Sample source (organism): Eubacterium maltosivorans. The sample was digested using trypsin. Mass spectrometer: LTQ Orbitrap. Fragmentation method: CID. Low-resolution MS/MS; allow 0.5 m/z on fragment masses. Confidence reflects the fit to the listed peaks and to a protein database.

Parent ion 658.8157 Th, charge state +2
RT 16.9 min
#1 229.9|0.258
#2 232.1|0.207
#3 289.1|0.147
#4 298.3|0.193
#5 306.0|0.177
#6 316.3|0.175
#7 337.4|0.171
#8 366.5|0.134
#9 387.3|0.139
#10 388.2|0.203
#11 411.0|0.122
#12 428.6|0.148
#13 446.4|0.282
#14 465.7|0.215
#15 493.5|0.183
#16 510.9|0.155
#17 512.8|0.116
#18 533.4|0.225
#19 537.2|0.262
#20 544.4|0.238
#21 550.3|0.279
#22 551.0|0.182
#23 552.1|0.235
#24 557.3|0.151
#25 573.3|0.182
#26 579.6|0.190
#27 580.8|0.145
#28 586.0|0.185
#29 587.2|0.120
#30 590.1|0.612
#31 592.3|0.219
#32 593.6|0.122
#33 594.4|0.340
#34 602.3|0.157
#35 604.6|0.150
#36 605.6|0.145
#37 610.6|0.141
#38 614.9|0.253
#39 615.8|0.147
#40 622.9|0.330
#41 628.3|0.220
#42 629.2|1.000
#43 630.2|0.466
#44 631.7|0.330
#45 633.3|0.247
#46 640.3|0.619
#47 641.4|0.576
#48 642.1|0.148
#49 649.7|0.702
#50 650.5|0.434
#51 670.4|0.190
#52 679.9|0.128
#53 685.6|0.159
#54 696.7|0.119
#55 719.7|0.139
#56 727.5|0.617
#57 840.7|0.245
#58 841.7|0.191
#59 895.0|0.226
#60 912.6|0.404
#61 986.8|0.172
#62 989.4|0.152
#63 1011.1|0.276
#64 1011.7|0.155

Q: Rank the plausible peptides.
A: C[+71.0371]MVANGPGQVNR
Confidence: confident, 99%

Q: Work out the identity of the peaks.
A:
ion	m/z
y2+	289.1
b2+	306.0
b3-H2O+	387.3
y3+	388.2
y5+ or b5-NH3+	573.3
b5+	590.1
b6-H2O+	629.2
b6-H2O+ isotope	630.2
precursor-H2O++	649.7
y6+	670.4
y7+	727.5
y9+	912.6
y10+	1011.7

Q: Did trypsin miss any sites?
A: Missed sites: 0.

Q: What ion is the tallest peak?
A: mz=629.2; ion=b6-H2O+; description=the first 6 residues (CMVANG), charge 1+ after loss of water